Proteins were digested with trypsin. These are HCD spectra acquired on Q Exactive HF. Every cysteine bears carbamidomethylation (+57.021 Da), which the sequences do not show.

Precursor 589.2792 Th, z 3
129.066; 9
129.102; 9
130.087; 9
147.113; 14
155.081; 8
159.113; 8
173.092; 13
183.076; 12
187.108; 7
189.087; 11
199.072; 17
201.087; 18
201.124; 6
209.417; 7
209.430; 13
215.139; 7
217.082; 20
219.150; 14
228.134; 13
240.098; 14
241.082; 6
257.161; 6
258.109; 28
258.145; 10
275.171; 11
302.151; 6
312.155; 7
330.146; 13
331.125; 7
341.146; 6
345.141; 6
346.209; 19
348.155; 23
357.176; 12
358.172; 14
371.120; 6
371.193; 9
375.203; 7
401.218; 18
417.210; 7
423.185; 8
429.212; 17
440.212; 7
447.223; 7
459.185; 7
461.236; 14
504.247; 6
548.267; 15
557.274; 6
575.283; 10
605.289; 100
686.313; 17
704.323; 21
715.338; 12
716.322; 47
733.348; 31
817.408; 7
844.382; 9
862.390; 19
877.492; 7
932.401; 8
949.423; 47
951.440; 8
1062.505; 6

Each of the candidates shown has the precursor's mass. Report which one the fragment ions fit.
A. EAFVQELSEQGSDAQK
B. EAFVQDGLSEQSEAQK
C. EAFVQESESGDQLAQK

Pick A, EAFVQELSEQGSDAQK.

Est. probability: 0.99
Ion assignments:
147.113,y1
275.171,y2
346.209,y3
461.236,y4
548.267,y5
605.289,y6
733.348,y7
862.390,y8
949.423,y9
1062.505,y10
201.087,b2
348.155,b3
447.223,b4
575.283,b5
704.323,b6
817.408,b7
129.102,y1-H2O
130.087,y1-NH3
257.161,y2-H2O
258.145,y2-NH3
715.338,y7-H2O
716.322,y7-NH3
358.172,y7-H2O 2+
844.382,y8-H2O
423.185,y8-NH3 2+
932.401,y9-NH3
183.076,b2-H2O
330.146,b3-H2O
429.212,b4-H2O
557.274,b5-H2O
686.313,b6-H2O
173.092,a2
189.087,int. SE-CO
199.072,int. SE-H2O
201.124,int. LS
217.082,int. SE
228.134,int. VQ
240.098,int. QE-H2O
258.109,int. QE
331.125,int. GSDA
345.141,int. SEQ
357.176,int. VQE
371.193,int. QEL
375.203,int. FVQ
504.247,int. FVQE